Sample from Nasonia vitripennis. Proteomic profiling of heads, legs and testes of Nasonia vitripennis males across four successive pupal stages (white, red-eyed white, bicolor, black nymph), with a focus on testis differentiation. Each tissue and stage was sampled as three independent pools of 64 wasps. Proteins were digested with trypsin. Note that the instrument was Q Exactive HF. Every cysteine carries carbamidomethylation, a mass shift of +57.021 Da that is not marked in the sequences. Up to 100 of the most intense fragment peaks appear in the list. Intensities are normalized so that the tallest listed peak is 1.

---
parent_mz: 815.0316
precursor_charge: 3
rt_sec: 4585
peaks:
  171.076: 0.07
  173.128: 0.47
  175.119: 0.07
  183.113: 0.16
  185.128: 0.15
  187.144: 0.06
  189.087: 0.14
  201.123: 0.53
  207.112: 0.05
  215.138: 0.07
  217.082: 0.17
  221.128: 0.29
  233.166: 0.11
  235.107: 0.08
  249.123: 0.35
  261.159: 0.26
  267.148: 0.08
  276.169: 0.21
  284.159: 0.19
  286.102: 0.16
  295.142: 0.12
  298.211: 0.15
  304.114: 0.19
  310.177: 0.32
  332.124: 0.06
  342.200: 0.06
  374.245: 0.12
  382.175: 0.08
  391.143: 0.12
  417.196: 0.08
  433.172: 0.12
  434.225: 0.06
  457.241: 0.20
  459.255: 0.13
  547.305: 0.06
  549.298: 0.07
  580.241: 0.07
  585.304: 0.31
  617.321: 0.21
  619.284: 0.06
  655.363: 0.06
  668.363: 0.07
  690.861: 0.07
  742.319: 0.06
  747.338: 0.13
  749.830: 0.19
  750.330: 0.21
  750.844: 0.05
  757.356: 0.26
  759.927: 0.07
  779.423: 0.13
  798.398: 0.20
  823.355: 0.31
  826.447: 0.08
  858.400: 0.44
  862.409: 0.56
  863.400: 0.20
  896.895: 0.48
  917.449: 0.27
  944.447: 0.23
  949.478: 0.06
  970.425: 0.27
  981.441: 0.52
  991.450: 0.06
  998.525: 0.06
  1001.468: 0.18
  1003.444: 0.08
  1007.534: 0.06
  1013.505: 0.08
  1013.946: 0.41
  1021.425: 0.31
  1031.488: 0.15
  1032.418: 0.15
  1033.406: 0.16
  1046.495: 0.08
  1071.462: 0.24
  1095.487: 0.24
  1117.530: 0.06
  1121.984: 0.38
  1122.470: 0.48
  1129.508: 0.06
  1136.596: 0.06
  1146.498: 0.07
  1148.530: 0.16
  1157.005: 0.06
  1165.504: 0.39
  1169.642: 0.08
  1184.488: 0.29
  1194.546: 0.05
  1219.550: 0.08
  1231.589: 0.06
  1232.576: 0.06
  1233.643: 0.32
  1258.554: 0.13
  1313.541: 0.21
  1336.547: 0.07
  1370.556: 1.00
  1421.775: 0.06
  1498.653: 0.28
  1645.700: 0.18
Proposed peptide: LSTDSFFFKGEYM(+31.99)TGDQFYK
Confidence in the match: very likely, 90%
Precursor mass error: +0.2 ppm
Bonds covered: 17 of 19
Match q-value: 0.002
Residues whose order the peaks leave open: G15-D16, Y19-K20
Fragment assignments: 171.076 is ST-H2O internal | 173.128 is a2 | 183.113 is b2-H2O | 189.087 is ST internal | 201.123 is b2 | 207.112 is SF-CO internal | 217.082 is TD internal | 235.107 is SF internal | 267.148 is FF-CO internal | 276.169 is FK internal | 284.159 is b3-H2O | 286.102 is STD-H2O internal | 295.142 is FF internal | 304.114 is STD internal | 310.177 is y2 | 382.175 is SFF internal | 391.143 is STDS internal | 417.196 is b4 | 457.241 is y3 | 585.304 is y4 | 749.830 is y12 2+ | 750.330 is y12 2+ iso1 | 757.356 is y6 | 823.355 is y13 2+ | 858.400 is y7 | 896.895 is y14 2+ | 970.425 is y15 2+ | 1013.946 is y16 2+ | 1021.425 is y8 | 1071.462 is y17 2+ | 1121.984 is y18 2+ | 1157.005 is y19-NH3 2+ | 1165.504 is y19 2+ | 1184.488 is y9 | 1313.541 is y10 | 1370.556 is y11 | 1498.653 is y12 | 1645.700 is y13